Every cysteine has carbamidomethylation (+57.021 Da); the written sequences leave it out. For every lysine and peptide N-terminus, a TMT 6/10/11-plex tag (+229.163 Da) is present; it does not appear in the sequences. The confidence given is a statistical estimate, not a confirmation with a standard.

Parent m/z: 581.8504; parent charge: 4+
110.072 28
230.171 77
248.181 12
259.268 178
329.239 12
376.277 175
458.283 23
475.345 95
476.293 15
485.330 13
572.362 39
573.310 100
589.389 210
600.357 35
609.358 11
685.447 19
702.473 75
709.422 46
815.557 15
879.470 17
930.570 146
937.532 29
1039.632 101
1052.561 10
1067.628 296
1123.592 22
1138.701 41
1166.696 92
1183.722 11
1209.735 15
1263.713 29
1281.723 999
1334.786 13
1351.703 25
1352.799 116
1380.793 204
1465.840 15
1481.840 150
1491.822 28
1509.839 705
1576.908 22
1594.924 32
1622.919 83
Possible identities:
  VEDKHVDVEIINVK (prob. 0.50)
  VEDKHVDVEILNVK (prob. 0.50)
Mass alone cannot separate the I and L versions.
Interpreted peaks for the leading candidate:
110.072 28 imm(H)
230.171 77 tag ion
248.181 12 unknown
259.268 178 unknown
329.239 12 b1
376.277 175 y1
458.283 23 b2
475.345 95 y2
476.293 15 unknown
485.330 13 unknown
572.362 39 y3-NH3
573.310 100 b3
589.389 210 y3
600.357 35 unknown
609.358 11 unknown
685.447 19 y4-NH3
702.473 75 y4
709.422 46 internal DKHV
815.557 15 y5
879.470 17 unknown
930.570 146 b4
937.532 29 unknown
1039.632 101 a5
1052.561 10 unknown
1067.628 296 b5
1123.592 22 unknown
1138.701 41 a6
1166.696 92 b6
1183.722 11 unknown
1209.735 15 unknown
1263.713 29 b7-H2O
1281.723 999 b7
1334.786 13 unknown
1351.703 25 unknown
1352.799 116 a8
1380.793 204 b8
1465.840 15 unknown
1481.840 150 a9
1491.822 28 b9-H2O
1509.839 705 b9
1576.908 22 unknown
1594.924 32 a10
1622.919 83 b10

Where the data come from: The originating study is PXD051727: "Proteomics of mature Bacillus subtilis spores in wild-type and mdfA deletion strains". Sample: Bacillus subtilis PY79. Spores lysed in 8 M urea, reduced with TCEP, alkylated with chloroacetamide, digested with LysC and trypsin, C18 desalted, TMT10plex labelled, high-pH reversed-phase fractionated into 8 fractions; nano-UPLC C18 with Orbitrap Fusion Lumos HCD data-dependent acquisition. Recorded for this sample: strain: PY79; material: mature spores; extract: high pH reversed-phase peptide fraction; fraction: 4. The proteins had been digested by trypsin.